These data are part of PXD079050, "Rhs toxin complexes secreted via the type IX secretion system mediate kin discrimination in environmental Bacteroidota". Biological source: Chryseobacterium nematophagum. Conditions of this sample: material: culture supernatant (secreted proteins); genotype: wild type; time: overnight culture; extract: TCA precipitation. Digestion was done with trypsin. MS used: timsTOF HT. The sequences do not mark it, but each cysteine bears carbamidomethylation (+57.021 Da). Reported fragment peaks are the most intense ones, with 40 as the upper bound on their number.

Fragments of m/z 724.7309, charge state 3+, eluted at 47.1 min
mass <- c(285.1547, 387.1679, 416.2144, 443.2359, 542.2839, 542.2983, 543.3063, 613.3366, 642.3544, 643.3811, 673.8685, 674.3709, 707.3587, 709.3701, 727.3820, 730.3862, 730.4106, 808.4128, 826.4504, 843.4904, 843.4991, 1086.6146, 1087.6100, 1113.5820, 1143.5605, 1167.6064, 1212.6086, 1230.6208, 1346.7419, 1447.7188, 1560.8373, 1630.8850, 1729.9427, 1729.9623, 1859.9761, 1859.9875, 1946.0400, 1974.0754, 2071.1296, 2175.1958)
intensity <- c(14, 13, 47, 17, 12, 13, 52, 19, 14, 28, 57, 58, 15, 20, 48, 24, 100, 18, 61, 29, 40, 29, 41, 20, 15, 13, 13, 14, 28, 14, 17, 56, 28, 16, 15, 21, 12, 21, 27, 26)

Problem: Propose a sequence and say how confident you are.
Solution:
1. TPLMVANVPYGSVLSVKPGDK: 0.99

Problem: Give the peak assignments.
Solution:
285.1547 internal-VAN
416.2144 y4
443.2359 b4
542.2983 b5
613.3366 b6
643.3811 y6
673.8685 y13 2+
674.3709 y13 2+ isotope
709.3701 b7-H2O
727.3820 b7
730.4106 y7
826.4504 b8
843.4904 y8
1086.6146 y11
1212.6086 b12-H2O
1230.6208 b12
1346.7419 y13
1630.8850 y16
1729.9427 y17
1974.0754 y19
2071.1296 y20

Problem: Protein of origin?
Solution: DNA-directed RNA polymerase subunit beta' (rpoC, A0A3M7L5P4), residues 1003 to 1023.

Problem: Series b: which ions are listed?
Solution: b4, b5, b6, b7, b8 and b12.

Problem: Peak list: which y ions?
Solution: y4, y6, y7, y8, y11, y13, y16, y17, y19 and y20.